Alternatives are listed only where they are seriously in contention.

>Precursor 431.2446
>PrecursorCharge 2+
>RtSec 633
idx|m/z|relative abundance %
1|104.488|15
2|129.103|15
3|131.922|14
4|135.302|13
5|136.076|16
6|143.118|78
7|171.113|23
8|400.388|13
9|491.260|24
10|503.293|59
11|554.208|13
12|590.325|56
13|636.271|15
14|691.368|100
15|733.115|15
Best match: GITSASLGR
Confidence: 90%
PTMs: none | Monoisotopic mass: 860.4716 Da | Mass error: +3.6 ppm | Intensity explained: 67% | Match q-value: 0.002 | Protein: CTP synthase (pyrG, A0A4P9CAG8) | Species: Eubacterium maltosivorans | Precursor neutral mass: 860.475 Da
Annotated peaks:
* 503.29 = y5
* 590.33 = y6
* 691.37 = y7
* 171.11 = b2
* 143.12 = a2

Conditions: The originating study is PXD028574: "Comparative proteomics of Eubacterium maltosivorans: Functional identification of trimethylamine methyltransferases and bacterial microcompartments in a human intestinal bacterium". Taxonomy: Eubacterium maltosivorans. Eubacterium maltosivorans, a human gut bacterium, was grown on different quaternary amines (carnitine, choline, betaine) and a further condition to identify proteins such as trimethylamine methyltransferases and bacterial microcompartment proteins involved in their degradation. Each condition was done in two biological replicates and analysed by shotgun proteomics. Experimental condition: material: cells; medium: basal medium with 2.5 g/L peptone and 2.5 g/L yeast extract; time: late exponential phase. Proteolysis was carried out with trypsin. The peptide ions were fragmented by HCD; the mass spectrometer was Orbitrap Exploris 480.